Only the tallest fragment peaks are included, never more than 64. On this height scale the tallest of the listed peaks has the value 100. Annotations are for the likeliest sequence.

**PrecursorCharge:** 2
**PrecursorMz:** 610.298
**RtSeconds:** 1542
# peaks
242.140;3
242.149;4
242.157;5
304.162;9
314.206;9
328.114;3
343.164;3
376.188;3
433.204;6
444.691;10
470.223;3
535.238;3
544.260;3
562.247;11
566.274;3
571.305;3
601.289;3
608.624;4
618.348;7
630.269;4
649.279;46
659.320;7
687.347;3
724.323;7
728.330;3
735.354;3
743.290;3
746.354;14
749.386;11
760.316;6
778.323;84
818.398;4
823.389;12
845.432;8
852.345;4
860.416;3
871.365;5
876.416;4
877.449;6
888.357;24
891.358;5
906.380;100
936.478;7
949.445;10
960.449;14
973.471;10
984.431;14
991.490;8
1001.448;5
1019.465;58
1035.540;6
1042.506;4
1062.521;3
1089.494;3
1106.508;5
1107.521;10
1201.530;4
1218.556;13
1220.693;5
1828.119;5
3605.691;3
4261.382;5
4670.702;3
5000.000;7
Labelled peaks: 242.149 int LQ, 304.162 y2, 314.206 b3, 433.204 y3, 444.691 y7-H2O^2+, 562.247 y4, 571.305 b5, 601.289 parent-H2O^2+, 649.279 y5, 760.316 y6-H2O, 778.323 y6, 906.380 y7, 1001.448 y8-H2O, 1019.465 y8
ID: SLLQESEEER (confidence 99%)
Modifications: none
Molecular formula: C49H82N14O22
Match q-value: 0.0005
Order taken from the database: S1-L2, E9-R10
Likely interfering peptide: IFDVSNNQQR (2+), giving 376.188 b3, 659.320 y5, 746.354 y6, 960.449 y8, 1107.521 y9

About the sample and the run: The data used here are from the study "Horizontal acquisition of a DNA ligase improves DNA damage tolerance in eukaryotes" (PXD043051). Material from Adineta vaga was analysed. Sample details: material: whole animal soluble protein extract. Peptides were produced with trypsin as the protease. Spectrometer: timsTOF Pro.